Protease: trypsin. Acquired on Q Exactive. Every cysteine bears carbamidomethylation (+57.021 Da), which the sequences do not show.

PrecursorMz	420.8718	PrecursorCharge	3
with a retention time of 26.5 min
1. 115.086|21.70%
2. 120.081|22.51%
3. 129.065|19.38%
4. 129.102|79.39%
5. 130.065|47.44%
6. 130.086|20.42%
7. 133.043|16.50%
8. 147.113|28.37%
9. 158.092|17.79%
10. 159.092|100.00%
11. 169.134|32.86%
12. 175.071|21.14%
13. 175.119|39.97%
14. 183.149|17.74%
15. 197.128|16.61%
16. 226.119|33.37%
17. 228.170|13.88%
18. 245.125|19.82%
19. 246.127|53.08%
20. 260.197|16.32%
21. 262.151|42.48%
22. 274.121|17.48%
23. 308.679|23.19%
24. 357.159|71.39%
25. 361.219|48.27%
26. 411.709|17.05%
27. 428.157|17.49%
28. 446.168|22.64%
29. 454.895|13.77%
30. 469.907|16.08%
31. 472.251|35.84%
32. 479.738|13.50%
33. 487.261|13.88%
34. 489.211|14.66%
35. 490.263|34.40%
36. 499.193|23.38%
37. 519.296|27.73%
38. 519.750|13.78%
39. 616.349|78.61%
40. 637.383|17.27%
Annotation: [(159.092, "Imm-W"), (129.102, "y1-H2O"), (616.349, "y5"), (357.159, "int. PVC"), (147.113, "y1"), (519.296, "y4"), (499.193, "b5-H2O"), (308.679, "y5++"), (446.168, "b4"), (130.086, "y1-NH3"), (428.157, "b4-H2O"), (133.043, "Imm-C(cam)"), (260.197, "y2")]
Assignment: N[Deamidated]GWSAQPVCIK - firm
Mods: deamidation on N1 | Elemental formula: C55H85N15O17S | Monoisotopic mass: 1259.5969 Da | Matched intensity: 44% | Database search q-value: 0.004